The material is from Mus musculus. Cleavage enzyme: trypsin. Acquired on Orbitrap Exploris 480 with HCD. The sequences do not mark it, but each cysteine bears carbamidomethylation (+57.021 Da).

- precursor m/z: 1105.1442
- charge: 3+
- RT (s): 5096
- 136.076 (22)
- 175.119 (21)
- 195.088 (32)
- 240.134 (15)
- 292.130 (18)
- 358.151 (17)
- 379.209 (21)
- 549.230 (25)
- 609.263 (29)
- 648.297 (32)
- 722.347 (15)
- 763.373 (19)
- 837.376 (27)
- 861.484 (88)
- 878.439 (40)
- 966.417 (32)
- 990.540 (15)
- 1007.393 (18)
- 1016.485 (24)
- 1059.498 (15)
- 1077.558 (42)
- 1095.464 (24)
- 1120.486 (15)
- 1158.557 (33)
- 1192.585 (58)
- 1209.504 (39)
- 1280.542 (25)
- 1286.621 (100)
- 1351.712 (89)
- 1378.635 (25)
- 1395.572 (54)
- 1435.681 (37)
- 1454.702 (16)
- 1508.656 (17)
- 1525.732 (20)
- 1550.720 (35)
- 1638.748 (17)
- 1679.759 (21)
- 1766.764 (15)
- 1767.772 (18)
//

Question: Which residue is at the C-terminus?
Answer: R, that is, arginine.

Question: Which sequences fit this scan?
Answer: ADYQAVDDEIEANIEEIDANEEDIDDGFR
Probability correct: 99%

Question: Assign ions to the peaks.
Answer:
immonium Y	136.08
y1	175.12
y3	379.21
b5	549.23
y5	609.26
b6	648.30
y6	722.35
y7	837.38
y8	966.42
b9	1007.39
y9	1095.46
b10	1120.49
y10	1209.50
y11	1280.54
y12	1395.57
y13	1508.66

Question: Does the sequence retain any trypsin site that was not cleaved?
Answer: It has none.

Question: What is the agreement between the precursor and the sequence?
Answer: The calculated m/z equals 1105.1428; accordingly, the error equals +1.3 ppm.

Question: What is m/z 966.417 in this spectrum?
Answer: m/z 966.417 is labelled y8, which refers to the last 8 residues (EDIDDGFR), charge 1+.

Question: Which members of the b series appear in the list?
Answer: b5, b6, b9 and b10.